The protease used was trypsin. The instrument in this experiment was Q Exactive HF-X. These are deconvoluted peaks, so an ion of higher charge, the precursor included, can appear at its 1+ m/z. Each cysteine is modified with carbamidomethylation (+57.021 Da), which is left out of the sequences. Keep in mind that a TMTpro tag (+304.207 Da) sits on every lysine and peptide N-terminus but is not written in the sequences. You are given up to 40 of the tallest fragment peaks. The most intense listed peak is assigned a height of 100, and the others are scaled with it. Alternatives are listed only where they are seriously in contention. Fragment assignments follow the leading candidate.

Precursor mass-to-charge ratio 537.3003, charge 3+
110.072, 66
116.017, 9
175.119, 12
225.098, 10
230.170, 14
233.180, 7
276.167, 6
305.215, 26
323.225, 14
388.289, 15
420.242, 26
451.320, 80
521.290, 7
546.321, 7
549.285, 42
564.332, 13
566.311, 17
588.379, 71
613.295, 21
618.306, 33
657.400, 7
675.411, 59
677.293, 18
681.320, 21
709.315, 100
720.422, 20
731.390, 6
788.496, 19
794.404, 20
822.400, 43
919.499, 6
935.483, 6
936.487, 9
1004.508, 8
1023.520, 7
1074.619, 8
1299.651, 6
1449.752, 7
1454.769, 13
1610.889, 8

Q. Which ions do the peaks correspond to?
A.
ion	m/z
immonium H	110.072
internal SH	225.098
tag ion	305.215
b1	420.242
y1	451.320
a2	521.290
b2	549.285
y2	588.379
y3-H2O	657.400
y3	675.411
a3	681.320
b3	709.315
y4	788.496
a4	794.404
b4	822.400
b5	935.483
b6-H2O	1004.508

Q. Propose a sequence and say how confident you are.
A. N[+0.9840]ECILSHK
Posterior probability: 99%
Next best: none in contention

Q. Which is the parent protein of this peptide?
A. Alpha-fetoprotein-like (LOC103063227, A0A9F5IVF7), residues 126 to 133.

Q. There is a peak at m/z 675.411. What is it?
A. For m/z 675.411, the assignment is y3: the last 3 residues (SHK), charge 1+.

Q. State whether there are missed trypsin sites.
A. Missed cleavages: none.